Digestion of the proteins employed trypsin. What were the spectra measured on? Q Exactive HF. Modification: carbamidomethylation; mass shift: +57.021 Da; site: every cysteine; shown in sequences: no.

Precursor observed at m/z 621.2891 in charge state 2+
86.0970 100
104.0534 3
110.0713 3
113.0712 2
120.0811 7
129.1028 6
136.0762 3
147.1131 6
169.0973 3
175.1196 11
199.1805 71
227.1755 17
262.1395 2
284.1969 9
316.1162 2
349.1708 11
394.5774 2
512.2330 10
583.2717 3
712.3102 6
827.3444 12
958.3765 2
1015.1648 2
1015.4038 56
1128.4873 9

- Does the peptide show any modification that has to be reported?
  Negative.

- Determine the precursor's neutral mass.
  Mass (neutral) 1240.564 Da, computed as (m/z − 1.00728) × 2.

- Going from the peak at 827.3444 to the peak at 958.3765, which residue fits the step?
  The step is 131.0321; methionine (M) has residue mass 131.0405 and matches it.

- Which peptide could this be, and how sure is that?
  LLGMDEAYSDK, probability 99%

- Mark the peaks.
    86.0970 immonium L/I
  104.0534 immonium M
  129.1028 y1-H2O
  136.0762 immonium Y
  147.1131 y1
  199.1805 a2
  227.1755 b2
  262.1395 y2
  284.1969 b3
  316.1162 internal-DEA
  349.1708 y3
  512.2330 y4
  583.2717 y5
  712.3102 y6
  827.3444 y7
  958.3765 y8
  1015.4038 y9
  1128.4873 y10

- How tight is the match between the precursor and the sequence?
  Compared with the calculated m/z (621.2896), the error amounts to -0.7 ppm.

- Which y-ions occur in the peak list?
  y1, y2, y3, y4, y5, y6, y7, y8, y9 and y10.

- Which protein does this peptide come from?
  6-phosphofructokinase (NMQ05_10515, A0ACD4B289, Microbacterium maritypicum), residues 226 to 236.

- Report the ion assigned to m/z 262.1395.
  m/z 262.1395: y2, the last 2 residues (DK), charge 1+.